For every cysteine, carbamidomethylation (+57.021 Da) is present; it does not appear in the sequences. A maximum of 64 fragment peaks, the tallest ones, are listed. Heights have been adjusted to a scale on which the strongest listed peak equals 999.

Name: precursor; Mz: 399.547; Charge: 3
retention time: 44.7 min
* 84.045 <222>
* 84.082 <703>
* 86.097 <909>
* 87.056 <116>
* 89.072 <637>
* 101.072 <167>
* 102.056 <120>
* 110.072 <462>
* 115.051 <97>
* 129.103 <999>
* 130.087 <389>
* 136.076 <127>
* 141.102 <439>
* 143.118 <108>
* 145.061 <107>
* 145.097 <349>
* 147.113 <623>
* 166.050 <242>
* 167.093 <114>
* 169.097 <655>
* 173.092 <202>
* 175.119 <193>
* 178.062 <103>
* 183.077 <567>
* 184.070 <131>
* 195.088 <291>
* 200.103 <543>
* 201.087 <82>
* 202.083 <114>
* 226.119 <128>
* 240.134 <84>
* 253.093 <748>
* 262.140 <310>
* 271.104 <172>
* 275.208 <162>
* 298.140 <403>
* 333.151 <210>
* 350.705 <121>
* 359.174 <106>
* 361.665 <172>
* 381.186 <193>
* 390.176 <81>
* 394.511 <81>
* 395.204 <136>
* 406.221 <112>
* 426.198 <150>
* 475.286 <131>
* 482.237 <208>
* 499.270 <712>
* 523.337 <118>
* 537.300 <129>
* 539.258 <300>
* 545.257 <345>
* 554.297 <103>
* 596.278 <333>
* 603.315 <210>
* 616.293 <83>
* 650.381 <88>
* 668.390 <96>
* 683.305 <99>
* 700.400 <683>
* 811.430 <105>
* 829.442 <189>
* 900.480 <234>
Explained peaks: y1-H2O 129.10 | y9++ 499.27 | immonium K-NH3 84.08 | y6 700.40 | y1 147.11 | b2-NH3 183.08 | b2 200.10 | int PAE 298.14 | y1-NH3 130.09 | y8 900.48 | immonium E-H2O 84.05 | y7 829.44 | immonium Q 101.07 | y2 275.21 | int QPAE 426.20 | y4 475.29 | y6++ 350.71 | immonium E 102.06 | y7-H2O++ 406.22 | y7-H2O 811.43 | y10-H2O++ 554.30
Peptide: AQPAEPQAEKK
Confidence in the match: 99%
PTMs: none | Chemical formula: C51H85N15O18 | Calculated monoisotopic mass: 1195.6197 Da | Bond coverage: 7 of 10 | Protein: Dihydrolipoyllysine-residue acetyltransferase component of pyruvate dehydrogenase complex, mitochondrial (LAT1, P12695) | Position in protein: 137-147 | Species: Saccharomyces cerevisiae | Order not fixed by the main ion series: A1-Q2, P6-Q7, A8-E9

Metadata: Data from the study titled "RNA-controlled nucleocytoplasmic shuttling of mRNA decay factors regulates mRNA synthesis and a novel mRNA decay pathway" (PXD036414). Material from Saccharomyces cerevisiae was analysed. Sample conditions: treatment: anti-FLAG pull-down (bait Xrn1-FLAG); extract: SDS-PAGE in-gel tryptic digest. The proteins underwent trypsin digestion. Acquisition: HCD on Q Exactive.